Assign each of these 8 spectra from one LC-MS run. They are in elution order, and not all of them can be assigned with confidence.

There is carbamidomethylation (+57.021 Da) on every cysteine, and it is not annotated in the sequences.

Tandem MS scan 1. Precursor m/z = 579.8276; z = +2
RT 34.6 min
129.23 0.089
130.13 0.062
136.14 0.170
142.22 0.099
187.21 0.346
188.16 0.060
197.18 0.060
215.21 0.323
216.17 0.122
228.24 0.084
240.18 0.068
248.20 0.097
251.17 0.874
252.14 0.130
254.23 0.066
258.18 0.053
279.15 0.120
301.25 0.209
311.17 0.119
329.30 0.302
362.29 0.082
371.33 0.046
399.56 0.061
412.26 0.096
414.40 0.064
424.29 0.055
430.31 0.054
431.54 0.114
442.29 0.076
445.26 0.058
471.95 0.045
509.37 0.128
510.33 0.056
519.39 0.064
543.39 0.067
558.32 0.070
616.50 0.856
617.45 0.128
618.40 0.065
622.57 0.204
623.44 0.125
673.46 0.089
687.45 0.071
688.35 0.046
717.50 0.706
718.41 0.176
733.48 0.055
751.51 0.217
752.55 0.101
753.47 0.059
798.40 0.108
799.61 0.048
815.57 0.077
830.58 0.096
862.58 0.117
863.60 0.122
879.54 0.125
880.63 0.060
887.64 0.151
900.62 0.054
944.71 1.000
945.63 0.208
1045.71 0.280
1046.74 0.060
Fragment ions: a2 = 187.21, b2-H2O = 197.18, b2 = 215.21, b3-H2O = 254.23, a4 = 301.25, b4 = 329.30, a5 = 414.40, b5-H2O = 424.29, y4-H2O = 430.31, b5 = 442.29, y5 = 519.39, b6 = 543.39, y6 = 616.50, y6 M+1 = 617.45, b7-H2O = 622.57, y7 = 717.50, y7 M+1 = 718.41, y8 = 830.58, y9 = 887.64, y10 = 944.71, y10 M+1 = 945.63, y11 = 1045.71, y11 M+1 = 1046.74
Peptide: ITGGITPAATTR, very high, 99%
Chemical formula: C49H87N15O17
Explained intensity: 56%
Protein: RNA helicase (DR_0335, Q9RXH8)
Residues: 130-141
Protein's organism: Deinococcus radiodurans

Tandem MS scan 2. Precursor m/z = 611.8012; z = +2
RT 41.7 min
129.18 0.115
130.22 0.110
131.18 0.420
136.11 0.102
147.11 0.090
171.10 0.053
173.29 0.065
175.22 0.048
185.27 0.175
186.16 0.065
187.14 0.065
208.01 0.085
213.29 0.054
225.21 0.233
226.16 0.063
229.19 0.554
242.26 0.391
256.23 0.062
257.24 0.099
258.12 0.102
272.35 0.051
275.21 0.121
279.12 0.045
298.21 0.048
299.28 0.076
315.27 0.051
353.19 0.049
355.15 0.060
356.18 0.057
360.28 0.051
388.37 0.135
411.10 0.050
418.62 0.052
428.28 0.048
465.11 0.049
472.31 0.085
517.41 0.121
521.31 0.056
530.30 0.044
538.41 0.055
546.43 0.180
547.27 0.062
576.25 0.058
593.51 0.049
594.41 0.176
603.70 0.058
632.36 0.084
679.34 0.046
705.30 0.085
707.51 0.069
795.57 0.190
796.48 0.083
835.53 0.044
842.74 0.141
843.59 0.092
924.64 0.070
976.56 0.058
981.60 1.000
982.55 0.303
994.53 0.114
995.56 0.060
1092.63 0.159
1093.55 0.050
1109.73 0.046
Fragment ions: y1-H2O = 129.18, immonium Y = 136.11, y1 = 147.11, b2-NH3 = 225.21, b2 = 242.26, y2-H2O = 257.24, y2 = 275.21, b3 = 299.28, y3 = 388.37, b4 = 428.28, y4 = 517.41, y9-H2O++ = 546.43, y5 = 632.36, y6 = 795.57, y6 M+1 = 796.48, b7 = 835.53, y7 = 924.64, y8 = 981.60, y8 M+1 = 982.55, y9-NH3 = 1092.63, y9-NH3 M+1 = 1093.55, y9 = 1109.73
Peptide: LQGEYDELQK, very high, 99%
Chemical formula: C53H83N13O20
Explained intensity: 50%
Protein: DNA gyrase subunit A (gyrA, Q9RT53)
Residues: 437-446
Protein's organism: Deinococcus radiodurans

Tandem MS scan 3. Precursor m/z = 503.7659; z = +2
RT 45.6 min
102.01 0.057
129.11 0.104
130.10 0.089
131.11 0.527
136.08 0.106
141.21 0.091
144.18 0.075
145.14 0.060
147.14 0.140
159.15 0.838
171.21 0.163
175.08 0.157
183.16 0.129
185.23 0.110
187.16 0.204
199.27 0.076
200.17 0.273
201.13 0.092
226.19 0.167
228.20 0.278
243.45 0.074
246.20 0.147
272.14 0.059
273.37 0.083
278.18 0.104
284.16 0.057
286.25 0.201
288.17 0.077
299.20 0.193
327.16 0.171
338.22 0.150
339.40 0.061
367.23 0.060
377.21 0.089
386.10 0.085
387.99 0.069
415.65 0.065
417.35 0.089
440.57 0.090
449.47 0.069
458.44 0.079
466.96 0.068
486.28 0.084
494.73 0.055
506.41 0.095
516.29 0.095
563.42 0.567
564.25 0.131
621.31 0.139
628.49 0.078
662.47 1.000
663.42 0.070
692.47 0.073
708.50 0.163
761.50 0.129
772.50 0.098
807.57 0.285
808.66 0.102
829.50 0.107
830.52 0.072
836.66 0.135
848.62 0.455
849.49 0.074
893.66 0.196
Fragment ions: y1-H2O = 129.11, a2 = 131.11, b2-H2O = 141.21, y1 = 147.14, b2 = 159.15, b3-H2O = 228.20, b3 = 246.20, y2 = 278.18, b4-H2O = 327.16, y3 = 377.21, y4 = 506.41, y5 = 563.42, y5 M+1 = 564.25, y6 = 662.47, y6 M+1 = 663.42, y7 = 761.50, y8 = 848.62, y8 M+1 = 849.49
Peptide: SASVVGEVMK, very high, 99%
Chemical formula: C42H75N11O15S
Explained intensity: 50%
Protein: DNA gyrase subunit A (gyrA, Q9RT53)
Residues: 62-71
Protein's organism: Deinococcus radiodurans

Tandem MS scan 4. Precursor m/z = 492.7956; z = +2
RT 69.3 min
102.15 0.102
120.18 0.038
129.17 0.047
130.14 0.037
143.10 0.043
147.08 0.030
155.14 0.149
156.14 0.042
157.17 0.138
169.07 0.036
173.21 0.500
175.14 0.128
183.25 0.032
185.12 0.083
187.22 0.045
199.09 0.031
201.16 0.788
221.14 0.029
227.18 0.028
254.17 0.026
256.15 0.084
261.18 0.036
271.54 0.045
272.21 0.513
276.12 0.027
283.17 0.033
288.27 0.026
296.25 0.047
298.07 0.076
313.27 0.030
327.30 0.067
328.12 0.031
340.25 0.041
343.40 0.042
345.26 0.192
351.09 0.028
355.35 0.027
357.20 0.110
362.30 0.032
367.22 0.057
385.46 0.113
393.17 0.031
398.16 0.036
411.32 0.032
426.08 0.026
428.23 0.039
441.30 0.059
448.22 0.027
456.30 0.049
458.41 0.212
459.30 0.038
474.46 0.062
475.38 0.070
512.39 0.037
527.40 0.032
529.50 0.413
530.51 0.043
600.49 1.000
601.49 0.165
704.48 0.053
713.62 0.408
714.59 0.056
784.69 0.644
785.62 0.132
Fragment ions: y1-H2O = 157.17, a2 = 173.21, y1 = 175.14, b2-H2O = 183.25, b2 = 201.16, b3-H2O = 254.17, b3 = 272.21, y2 = 288.27, y3-H2O = 327.30, y3 = 345.26, a4 or y7++ = 357.20, b4-H2O = 367.22, b4 = 385.46, b5 = 456.30, y4 = 458.41, y4 M+1 = 459.30, y5-NH3 = 512.39, b6 = 527.40, y5 = 529.50, y5 M+1 = 530.51, y6 = 600.49, y6 M+1 = 601.49, y7 = 713.62, y7 M+1 = 714.59, y8 = 784.69, y8 M+1 = 785.62
Peptide: AEALAALGLR, very high, 99%
Chemical formula: C43H77N13O13
Explained intensity: 77%
Protein: UDP-N-acetylglucosamine--N-acetylmuramyl-(pentapeptide) pyrophosphoryl-undecaprenol N-acetylglucosamine transferase (murG, Q9RWP0)
Residues: 171-180
Protein's organism: Deinococcus radiodurans

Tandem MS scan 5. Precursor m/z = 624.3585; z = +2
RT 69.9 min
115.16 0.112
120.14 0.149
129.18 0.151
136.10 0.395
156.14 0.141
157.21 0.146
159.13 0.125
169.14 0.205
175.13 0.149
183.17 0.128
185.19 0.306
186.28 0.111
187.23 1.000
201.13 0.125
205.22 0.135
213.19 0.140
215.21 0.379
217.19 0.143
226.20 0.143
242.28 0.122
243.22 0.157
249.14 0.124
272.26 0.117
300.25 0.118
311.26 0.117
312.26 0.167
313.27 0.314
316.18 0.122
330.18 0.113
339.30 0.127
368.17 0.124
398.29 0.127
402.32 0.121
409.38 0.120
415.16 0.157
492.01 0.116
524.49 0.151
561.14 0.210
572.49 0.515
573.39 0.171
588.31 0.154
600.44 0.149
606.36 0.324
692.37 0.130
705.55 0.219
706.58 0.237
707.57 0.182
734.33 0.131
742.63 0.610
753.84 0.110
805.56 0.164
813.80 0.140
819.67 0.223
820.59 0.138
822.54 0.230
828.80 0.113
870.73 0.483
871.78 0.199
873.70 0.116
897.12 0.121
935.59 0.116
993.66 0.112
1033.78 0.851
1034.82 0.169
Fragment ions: immonium Y = 136.10, y1-H2O = 157.21, y1 = 175.13, a2 = 187.23, b2 = 215.21, y3 = 402.32, y5 = 572.49, y5 M+1 = 573.39, y7 = 742.63, y8 = 813.80, y9 = 870.73, y9 M+1 = 871.78, y10 = 1033.78, y10 M+1 = 1034.82
Peptide: TLYGAGLGIVQR, very high, 99%
Chemical formula: C56H94N16O16
Explained intensity: 41%
Protein: G5 domain-containing protein (DR_0009, Q9RYE0)
Residues: 303-314
Protein's organism: Deinococcus radiodurans

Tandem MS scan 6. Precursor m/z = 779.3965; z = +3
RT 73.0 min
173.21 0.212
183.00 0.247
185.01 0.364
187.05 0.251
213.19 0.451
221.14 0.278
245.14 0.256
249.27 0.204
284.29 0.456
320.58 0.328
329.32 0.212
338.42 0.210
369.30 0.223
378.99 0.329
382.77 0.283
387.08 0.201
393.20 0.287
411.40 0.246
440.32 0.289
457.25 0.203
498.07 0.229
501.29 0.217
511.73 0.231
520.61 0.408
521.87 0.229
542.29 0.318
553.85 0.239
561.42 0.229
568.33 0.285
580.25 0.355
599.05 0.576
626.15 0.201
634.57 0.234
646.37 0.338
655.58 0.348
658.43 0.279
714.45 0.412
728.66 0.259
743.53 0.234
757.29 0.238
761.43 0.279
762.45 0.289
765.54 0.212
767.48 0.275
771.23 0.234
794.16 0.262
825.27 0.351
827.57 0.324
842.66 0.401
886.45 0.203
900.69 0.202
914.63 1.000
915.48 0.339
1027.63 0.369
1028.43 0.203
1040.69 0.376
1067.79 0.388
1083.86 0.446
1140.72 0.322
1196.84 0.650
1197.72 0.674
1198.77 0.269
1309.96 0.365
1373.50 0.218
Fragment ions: b2 = 213.19, y2 = 284.29, y5++ = 329.32, b4 = 457.25, b10-H2O++ = 561.42, b11++ = 599.05, b12++ = 655.58, y6 = 714.45, y7 = 827.57, b7 = 842.66, y8 = 914.63, y8 M+1 = 915.48, y9 = 1027.63, y9 M+1 = 1028.43, b9 = 1040.69, y10 = 1140.72, b11 = 1196.84, y11 = 1197.72, y11 M+1 = 1198.77, b12 = 1309.96
Peptide: VLEDRDNPTVGLLSIGEEDHK, very high, 99%
Chemical formula: C99H162N28O37
Explained intensity: 41%
Protein: Phosphate acyltransferase (plsX, Q46578)
Residues: 181-201
Protein's organism: Deinococcus radiodurans

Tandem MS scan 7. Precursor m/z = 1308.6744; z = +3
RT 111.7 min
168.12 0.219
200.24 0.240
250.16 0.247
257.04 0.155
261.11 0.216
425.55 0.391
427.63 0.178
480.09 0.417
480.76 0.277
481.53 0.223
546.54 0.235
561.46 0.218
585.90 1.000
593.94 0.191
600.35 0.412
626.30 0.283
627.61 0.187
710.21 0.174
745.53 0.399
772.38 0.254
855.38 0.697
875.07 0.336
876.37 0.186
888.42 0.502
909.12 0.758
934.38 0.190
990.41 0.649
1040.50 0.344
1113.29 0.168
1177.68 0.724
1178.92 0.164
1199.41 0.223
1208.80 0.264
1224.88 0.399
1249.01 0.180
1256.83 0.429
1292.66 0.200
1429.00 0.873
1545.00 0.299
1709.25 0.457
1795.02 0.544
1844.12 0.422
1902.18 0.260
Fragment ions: nothing assigned
Peptide: no peptide assigned

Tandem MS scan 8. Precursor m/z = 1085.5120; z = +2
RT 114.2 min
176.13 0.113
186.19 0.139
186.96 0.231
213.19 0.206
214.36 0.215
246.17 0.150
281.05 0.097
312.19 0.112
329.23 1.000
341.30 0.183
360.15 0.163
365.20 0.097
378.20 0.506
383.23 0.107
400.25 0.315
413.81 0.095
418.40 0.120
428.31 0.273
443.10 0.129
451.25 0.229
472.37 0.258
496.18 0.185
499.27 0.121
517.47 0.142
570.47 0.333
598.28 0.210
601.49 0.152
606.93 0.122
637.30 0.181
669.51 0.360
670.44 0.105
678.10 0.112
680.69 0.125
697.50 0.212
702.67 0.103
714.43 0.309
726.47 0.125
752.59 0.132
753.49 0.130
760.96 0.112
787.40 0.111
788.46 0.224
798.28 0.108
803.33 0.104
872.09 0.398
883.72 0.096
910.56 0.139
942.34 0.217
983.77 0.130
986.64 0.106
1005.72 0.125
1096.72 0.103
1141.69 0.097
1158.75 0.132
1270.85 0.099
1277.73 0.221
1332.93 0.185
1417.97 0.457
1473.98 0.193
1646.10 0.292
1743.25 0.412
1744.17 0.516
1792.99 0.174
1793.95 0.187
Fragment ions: y2 = 281.05, y3-H2O = 360.15, y3 = 378.20, b5 = 400.25, b6 = 499.27, a7 = 570.47, b7 = 598.28, a8 = 669.51, b8 = 697.50, y12 = 1277.73, b16-H2O or y14 = 1473.98, b19 = 1792.99, b19 M+1 = 1793.95
Peptide: VGEGGVVVPVPSLDDADGEPDF, high, 90%
Chemical formula: C95H144N22O36
Explained intensity: 24%
Protein: MutT/nudix family protein (DR_0550, Q9RWW5)
Residues: 229-250
Protein's organism: Deinococcus radiodurans

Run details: The origin of the sample is Deinococcus radiodurans R1 = ATCC 13939 = DSM 20539. Experimental condition: strain: R1 (ATCC 13939); material: whole-cell lysate; genotype: wild type; treatment: 8-oxoG-modified RNA bait; medium: TGY; time: harvested at OD600 0.8; extract: RNA affinity pull-down eluate. The enzyme used for digestion was trypsin. The experiment used HCD for fragmentation. Fragment tolerance: 0.5 m/z.